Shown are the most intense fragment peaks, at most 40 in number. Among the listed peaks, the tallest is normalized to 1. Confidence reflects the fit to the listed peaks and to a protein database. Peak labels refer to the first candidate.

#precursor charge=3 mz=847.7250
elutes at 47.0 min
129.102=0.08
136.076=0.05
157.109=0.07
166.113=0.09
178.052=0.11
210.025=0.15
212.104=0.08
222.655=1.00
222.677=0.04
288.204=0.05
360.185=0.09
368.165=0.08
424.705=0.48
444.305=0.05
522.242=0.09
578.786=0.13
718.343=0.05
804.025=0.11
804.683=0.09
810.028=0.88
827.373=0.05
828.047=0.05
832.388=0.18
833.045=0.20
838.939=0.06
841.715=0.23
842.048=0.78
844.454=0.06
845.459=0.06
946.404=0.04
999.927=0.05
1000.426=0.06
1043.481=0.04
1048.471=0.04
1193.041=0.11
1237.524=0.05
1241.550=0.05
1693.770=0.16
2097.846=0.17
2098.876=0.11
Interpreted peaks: 288.20: y(2)+ +RL, 444.31: y(3)+ +R, 222.66: y(3)++, 360.19: y(5)++ +C(cam)D, 424.71: y(6)++ +E, 1048.47: y(17)++, 1193.04: y(20)++ +TTS, 718.34: b(7)+, 832.39: b(8)+ +N, 1043.48: b(10)+ +PN, 522.24: b(10)++, 578.79: b(11)++ +L, 1693.77: b(15)+, 2097.85: b(18)+ +EC(cam)D, 946.40: y(7)-NH3+, 1237.52: y(9)-NH3+, 841.72: p-H2O+++, 842.05: p-NH3+++, 212.10: int(NP), 136.08: immonium Y
Match: RTTSSANNPNLMYQDEC(cam)DRRL (near certain)
Modifications: carbamidomethylation on C17; Matched intensity: 61%; Cleavages seen: 10 of 20; Protein's organism: Homo sapiens; Order not fixed by the main ion series: T2-S4, S5-N7, P9-N10, M12-D15, C17-D18, R20-L21

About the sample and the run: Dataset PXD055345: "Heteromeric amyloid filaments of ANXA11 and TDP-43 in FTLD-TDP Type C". Species: Homo sapiens. Experimental condition: material: prefrontal cortex, sarkosyl-insoluble filament extract; clinical group: FTLD-TDP type C; extract: sarkosyl-insoluble, chymotrypsin digest; fraction: 3. Digestion was done with chymotrypsin. Instrument and fragmentation method: Q Exactive Plus, HCD.